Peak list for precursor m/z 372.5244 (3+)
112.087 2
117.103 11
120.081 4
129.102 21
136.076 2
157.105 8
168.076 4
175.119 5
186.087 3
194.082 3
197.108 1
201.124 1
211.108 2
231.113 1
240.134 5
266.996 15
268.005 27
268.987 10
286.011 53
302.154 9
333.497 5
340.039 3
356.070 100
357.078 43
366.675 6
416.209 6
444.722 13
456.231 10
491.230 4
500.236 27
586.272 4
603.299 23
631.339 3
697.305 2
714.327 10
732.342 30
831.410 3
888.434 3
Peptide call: VQGVEFSH(+57.02)R
ID confidence: 70%
Precursor neutral mass: 1114.551 Da
Peak annotations:
  112.09 immonium R-NH3
  120.08 immonium F
  175.12 y1
  211.11 b2-NH3
  302.15 y4^2
  366.68 y5^2
  416.21 y6^2
  444.72 y7^2
  456.23 y3
  500.24 y8-NH3^2
  586.27 y4-NH3
  603.30 y4
  714.33 y5-H2O
  732.34 y5
  831.41 y6
  888.43 y7

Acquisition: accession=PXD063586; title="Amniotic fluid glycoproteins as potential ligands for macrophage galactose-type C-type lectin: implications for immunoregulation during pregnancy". Sample species: Homo sapiens. The study tests whether human amniotic fluid glycoproteins bind the macrophage galactose-type C-type lectin (MGL, CLEC10A), a possible immunoregulatory route during pregnancy. Amniotic fluid proteins were isolated by MGL pull-down and by the GalNAc-binding lectins WFL and VVL, and identified by LC-MS/MS. MGL-isolated proteins were also separated by gel into fractions. Sample conditions: material: amniotic fluid. Digestion: trypsin. The mass spectrometer used for acquisition was Orbitrap Exploris 480.